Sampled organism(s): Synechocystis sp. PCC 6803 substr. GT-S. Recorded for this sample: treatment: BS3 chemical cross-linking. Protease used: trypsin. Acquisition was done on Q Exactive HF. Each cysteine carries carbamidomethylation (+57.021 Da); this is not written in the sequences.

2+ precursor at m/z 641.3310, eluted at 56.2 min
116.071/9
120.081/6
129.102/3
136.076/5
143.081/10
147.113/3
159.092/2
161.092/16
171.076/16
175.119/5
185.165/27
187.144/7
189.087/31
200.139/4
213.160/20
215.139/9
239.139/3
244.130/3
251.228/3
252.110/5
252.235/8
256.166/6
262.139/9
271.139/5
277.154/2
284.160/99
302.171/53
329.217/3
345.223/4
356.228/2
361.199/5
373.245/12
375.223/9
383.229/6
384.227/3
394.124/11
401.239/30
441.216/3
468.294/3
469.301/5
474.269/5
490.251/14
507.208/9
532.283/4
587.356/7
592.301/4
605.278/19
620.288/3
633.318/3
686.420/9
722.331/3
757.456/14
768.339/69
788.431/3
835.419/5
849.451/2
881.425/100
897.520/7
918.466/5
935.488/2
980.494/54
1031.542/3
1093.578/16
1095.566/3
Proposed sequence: STLVIYDDLS(+27.99)K (high)
PTMs: formylation on S10
Theoretical neutral mass: 1280.6500 Da
Share of listed intensity explained: 79%
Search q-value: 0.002
Order not fixed by the main ion series: S1-T2
Explained peaks: 147.113: y1 | 262.139: y2 | 375.223: y3 | 490.251: y4 | 605.278: y5 | 768.339: y6 | 881.425: y7 | 441.216: y7++ | 980.494: y8 | 1093.578: y9 | 189.087: b2 | 302.171: b3 | 401.239: b4 | 129.102: y1-H2O | 244.130: y2-H2O | 171.076: b2-H2O | 284.160: b3-H2O | 383.229: b4-H2O | 161.092: a2 | 373.245: a4 | 185.165: internal LV-CO | 187.144: internal TL-CO | 213.160: internal LV | 215.139: internal TL | 277.154: internal IY | 394.124: internal YDD | 507.208: internal IYDD | 136.076: Imm-Y